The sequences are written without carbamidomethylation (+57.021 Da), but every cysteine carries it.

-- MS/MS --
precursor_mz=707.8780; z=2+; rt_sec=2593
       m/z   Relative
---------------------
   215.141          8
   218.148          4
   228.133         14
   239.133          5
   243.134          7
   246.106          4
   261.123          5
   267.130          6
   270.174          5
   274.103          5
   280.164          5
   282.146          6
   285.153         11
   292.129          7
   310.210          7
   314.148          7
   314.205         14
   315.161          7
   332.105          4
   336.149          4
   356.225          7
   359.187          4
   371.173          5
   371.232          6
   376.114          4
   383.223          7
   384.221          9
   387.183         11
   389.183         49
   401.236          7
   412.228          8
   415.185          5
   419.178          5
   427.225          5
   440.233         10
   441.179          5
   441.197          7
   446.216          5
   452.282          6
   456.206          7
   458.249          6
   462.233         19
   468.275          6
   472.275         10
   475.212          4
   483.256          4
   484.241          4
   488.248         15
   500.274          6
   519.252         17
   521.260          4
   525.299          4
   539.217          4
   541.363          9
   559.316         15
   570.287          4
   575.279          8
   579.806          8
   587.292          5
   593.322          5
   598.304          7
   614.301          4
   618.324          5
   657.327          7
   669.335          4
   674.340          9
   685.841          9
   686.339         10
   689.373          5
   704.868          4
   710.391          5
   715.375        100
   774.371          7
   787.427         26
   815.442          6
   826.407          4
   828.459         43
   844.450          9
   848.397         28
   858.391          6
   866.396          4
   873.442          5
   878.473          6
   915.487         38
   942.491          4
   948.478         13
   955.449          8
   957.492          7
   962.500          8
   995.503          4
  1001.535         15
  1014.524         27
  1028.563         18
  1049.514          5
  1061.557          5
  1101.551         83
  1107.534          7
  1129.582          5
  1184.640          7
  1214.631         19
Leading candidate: SIISGELPVGWEK [fairly confident, 90%]
PTMs: none | Formula: C65H103N15O20 | Theoretical neutral mass: 1413.7504 Da | Precursor mass error: -6.3 ppm | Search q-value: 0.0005 | Precursor neutral mass: 1413.741 Da | Order taken from the database: S1-I2, W11-K13
Peak assignments:
int SGE 274.103
int LPV 310.210
b(3) 314.205
b(4)-H2O 383.223
int ISGE 387.183
b(4) 401.236
b(5) 458.249
y(3) 462.233
y(4) 519.252
b(6) 587.292
y(5) 618.324
y(6) 715.375
y(7) 828.459
y(8) 957.492
y(9) 1014.524
y(10) 1101.551
y(11) 1214.631

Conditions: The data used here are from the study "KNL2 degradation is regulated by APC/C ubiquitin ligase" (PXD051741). The sample comes from Arabidopsis thaliana. Conditions of this sample: extract: IgG bead affinity purification, in-gel tryptic digest. Proteolytic enzyme: trypsin. MS used: maXis.